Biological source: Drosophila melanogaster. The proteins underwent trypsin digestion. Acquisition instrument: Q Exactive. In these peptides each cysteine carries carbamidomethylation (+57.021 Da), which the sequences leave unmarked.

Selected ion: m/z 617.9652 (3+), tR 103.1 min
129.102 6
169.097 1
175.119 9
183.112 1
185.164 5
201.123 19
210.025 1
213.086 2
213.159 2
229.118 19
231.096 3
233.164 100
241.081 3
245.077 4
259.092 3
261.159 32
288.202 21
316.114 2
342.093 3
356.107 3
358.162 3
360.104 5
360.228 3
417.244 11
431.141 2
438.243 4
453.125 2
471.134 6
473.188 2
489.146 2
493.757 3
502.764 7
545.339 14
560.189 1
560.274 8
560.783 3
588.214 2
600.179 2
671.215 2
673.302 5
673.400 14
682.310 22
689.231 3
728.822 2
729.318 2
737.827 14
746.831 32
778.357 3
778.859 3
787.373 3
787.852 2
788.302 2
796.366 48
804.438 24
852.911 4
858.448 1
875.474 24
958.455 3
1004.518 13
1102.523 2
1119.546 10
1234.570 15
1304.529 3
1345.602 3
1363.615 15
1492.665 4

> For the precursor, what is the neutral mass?
1850.874 Da, where the mass equals 3 times (m/z − 1.00728).

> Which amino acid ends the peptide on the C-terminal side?
Arginine, written R.

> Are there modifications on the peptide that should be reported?
Negative.

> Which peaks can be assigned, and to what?
175.119 → y1
185.164 → IV-CO internal
201.123 → VE-CO internal
213.159 → IV internal
229.118 → VE internal
231.096 → EE-CO internal
233.164 → a2
241.081 → EE-H2O internal
245.077 → ED internal
259.092 → EE internal
261.159 → b2
288.202 → y2
316.114 → DEA internal
342.093 → EDD-H2O internal
358.162 → VEE internal
360.104 → EDD internal
360.228 → b3
417.244 → y3
431.141 → DDEA internal
438.243 → y7 2+
473.188 → VEED internal
489.146 → EEDD internal
493.757 → y8-H2O 2+
502.764 → y8 2+
545.339 → y4
560.274 → y9 2+
673.302 → y11-H2O 2+
673.400 → y5
682.310 → y11 2+
737.827 → y12-H2O 2+
746.831 → y12 2+
787.852 → y13-NH3 2+
796.366 → y13 2+
804.438 → y6
852.911 → y14 2+
858.448 → y7-NH3
875.474 → y7
1004.518 → y8
1102.523 → y9-NH3
1119.546 → y9
1234.570 → y10
1345.602 → y11-H2O
1363.615 → y11
1492.665 → y12

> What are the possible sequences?
- FIVEEDDEAMQKELR, high